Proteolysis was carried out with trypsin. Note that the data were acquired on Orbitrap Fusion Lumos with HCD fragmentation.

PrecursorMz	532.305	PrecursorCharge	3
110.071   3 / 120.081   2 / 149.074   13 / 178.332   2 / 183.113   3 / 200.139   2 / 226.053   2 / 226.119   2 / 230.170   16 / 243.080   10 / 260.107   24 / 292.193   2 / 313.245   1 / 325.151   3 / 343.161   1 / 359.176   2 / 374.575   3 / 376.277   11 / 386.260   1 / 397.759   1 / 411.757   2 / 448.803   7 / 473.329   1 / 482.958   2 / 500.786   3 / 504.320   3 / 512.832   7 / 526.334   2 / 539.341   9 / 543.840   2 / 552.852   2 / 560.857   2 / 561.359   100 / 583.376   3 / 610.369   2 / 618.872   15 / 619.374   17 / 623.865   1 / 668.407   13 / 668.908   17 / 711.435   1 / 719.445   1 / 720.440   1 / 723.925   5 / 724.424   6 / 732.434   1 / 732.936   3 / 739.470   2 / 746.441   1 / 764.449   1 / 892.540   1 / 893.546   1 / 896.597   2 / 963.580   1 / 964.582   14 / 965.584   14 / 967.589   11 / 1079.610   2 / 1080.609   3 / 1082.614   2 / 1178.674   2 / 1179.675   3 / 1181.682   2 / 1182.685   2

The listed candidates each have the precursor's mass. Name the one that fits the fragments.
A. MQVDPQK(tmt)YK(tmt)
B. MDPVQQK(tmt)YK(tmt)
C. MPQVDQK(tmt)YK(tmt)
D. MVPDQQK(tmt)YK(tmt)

A: MQVDPQK(tmt)YK(tmt). Tally of matched b and y ions: 11 for A, 6 for B, 6 for C and 6 for D.

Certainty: 0.99
Ion assignments: 226.12 (internal PQ); 230.17 (tag ion); 243.08 (b2-NH3+); 260.11 (b2+); 343.16 (internal QVD); 359.18 (b3+); 376.28 (y1+); 448.80 (y3++); 504.32 (y4-NH3++); 512.83 (y4++); 539.34 (y2+); 561.36 (y5++); 583.38 (internal PQK(tmt)); 618.87 (y6++); 619.37 (y6++ isotope); 668.41 (y7++); 668.91 (y7++ isotope); 723.93 (y8-NH3++); 724.42 (y8-NH3++ isotope); 732.43 (y8++); 746.44 (internal PQK(tmt)Y); 896.60 (y3+)